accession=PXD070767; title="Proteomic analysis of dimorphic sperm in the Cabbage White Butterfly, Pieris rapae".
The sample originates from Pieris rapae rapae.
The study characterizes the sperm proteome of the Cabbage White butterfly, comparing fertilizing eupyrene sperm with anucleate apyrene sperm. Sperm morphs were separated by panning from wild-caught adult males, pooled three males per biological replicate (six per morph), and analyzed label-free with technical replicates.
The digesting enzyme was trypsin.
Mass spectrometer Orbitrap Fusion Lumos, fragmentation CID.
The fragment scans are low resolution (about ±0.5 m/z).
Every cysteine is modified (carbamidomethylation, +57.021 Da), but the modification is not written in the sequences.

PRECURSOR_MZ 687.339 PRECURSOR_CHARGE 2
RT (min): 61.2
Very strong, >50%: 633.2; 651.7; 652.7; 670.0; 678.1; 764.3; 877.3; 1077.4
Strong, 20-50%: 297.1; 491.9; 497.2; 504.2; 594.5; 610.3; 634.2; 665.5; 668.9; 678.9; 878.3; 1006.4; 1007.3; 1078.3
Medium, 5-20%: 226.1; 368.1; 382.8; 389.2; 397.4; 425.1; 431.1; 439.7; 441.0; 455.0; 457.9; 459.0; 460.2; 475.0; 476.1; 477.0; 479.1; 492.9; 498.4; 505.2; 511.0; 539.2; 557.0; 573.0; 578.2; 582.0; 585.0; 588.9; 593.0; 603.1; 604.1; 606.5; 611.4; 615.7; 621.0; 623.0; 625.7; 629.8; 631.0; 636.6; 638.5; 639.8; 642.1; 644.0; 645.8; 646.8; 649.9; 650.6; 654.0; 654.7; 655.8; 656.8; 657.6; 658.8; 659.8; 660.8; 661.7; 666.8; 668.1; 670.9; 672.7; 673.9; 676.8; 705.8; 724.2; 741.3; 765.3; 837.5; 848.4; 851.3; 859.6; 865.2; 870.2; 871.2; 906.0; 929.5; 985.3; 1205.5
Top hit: APQAEIMEDTLR (very strong, 99%)
Modified residues: none
Molecular formula: C57H96N16O21S
Calculated mass: 1372.6657 Da
Explained intensity: 47%
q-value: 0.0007
Annotation: 297.1: b3 | 368.1: b4 | 389.2: y3 | 479.1: b5-H2O | 497.2: b5 | 504.2: y4 | 505.2: y4 iso1 | 539.2: y9^2 | 610.3: b6 | 611.4: b6 iso1 | 633.2: y5 | 634.2: y5 iso1 | 651.7: y11^2 | 678.1: parent-H2O^2 | 724.2: b7-NH3 | 741.3: b7 | 764.3: y6 | 765.3: y6 iso1 | 870.2: b8 | 871.2: b8 iso1 | 877.3: y7 | 985.3: b9 | 1006.4: y8 | 1007.3: y8 iso1 | 1077.4: y9 | 1078.3: y9 iso1 | 1205.5: y10